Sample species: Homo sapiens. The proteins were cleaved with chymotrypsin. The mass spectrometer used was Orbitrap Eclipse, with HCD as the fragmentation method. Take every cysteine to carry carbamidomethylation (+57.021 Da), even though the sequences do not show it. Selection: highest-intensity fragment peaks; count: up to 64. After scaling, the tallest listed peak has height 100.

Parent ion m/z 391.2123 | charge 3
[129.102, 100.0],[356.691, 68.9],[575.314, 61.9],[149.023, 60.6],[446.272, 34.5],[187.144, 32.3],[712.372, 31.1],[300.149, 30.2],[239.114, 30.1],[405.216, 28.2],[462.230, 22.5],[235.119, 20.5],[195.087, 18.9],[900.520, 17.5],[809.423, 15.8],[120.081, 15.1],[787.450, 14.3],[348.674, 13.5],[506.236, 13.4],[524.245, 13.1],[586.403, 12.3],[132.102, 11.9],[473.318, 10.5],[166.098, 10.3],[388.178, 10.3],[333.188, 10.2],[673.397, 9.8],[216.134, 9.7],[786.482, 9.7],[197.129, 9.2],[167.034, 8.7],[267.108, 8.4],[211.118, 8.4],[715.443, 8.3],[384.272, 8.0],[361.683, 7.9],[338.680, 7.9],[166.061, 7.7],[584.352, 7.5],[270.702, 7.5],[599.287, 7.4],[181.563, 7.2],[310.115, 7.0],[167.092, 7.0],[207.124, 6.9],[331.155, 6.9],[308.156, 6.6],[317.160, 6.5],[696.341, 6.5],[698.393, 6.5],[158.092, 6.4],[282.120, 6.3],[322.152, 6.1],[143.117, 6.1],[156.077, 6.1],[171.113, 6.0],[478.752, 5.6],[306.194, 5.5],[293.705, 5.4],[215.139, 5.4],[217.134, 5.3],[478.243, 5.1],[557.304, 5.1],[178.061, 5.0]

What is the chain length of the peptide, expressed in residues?
It contains 10 residues.

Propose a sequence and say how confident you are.
SKFPHESARL (0.99)

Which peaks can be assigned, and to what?
120.081 (immonium F); 132.102 (y(1)); 216.134 (b(2)); 356.691 (y(6) 2+); 405.216 (y(7) 2+); 446.272 (y(4)); 478.752 (y(8) 2+); 557.304 (y(5)-H2O); 575.314 (y(5)); 712.372 (y(6)); 809.423 (y(7))

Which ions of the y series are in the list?
y1, y4, y5, y6, y7 and y8.

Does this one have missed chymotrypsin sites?
There are none.